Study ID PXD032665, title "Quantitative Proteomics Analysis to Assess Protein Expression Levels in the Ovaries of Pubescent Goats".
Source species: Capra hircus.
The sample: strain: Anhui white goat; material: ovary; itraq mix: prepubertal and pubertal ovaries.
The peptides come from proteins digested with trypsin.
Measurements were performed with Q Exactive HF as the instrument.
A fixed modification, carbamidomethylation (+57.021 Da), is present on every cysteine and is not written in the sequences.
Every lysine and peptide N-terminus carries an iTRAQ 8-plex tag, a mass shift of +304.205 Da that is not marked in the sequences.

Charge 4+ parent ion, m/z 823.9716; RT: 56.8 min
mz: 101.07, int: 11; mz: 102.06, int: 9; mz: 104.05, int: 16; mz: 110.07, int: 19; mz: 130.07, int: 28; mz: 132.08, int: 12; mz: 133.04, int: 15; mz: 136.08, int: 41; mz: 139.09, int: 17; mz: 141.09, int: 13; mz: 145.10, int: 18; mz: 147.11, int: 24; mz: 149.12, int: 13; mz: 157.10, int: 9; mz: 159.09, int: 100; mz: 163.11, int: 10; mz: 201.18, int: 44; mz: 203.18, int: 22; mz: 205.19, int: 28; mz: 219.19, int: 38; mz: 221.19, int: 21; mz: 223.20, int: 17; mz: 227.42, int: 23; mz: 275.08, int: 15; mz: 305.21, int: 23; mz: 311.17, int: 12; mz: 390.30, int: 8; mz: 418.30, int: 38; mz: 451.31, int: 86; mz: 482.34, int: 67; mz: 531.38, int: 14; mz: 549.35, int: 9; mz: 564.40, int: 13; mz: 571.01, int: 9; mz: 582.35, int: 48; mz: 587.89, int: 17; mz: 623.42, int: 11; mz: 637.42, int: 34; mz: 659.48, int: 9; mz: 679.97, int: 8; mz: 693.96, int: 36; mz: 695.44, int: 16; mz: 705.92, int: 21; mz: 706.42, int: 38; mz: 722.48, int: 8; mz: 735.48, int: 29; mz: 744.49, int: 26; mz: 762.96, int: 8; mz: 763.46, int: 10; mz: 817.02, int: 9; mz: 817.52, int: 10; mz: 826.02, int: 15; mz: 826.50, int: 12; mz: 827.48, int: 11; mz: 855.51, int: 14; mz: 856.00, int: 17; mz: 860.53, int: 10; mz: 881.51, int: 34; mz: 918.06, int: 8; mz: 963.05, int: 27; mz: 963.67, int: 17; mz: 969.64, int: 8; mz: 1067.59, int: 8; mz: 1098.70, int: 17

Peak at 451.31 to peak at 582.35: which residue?
Observed 131.04, residue mass 131.04, matched to methionine (M).

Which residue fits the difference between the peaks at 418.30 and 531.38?
Peak-to-peak difference 113.08; matches leucine or isoleucine (L/I), residue mass 113.08.

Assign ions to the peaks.
451.31 y1 | 582.35 y2 | 695.44 y3 | 881.51 y5 | 1067.59 y6 | 418.30 b1 | 531.38 b2 | 963.67 b3 | 482.34 b3^2 | 587.89 b6^2 | 637.42 b7^2 | 693.96 b8^2 | 744.49 b9^2 | 826.02 b10^2 | 963.05 b12^2 | 735.48 b9-18^2 | 817.02 b10-18^2 | 817.52 b10-17^2 | 390.30 a1 | 157.10 int(GV) | 275.08 int(CN) | 102.06 imm E | 104.05 imm M | 133.04 imm C(cam) | 136.08 imm Y | 159.09 imm W | 305.21 cleaved tag

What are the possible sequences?
LLKPGGVLTYCNLTSWGELMK
Posterior probability: 0.99

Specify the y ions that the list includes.
y1, y2, y3, y5 and y6.

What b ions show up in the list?
b1, b2, b3, b6, b7, b8, b9, b10 and b12.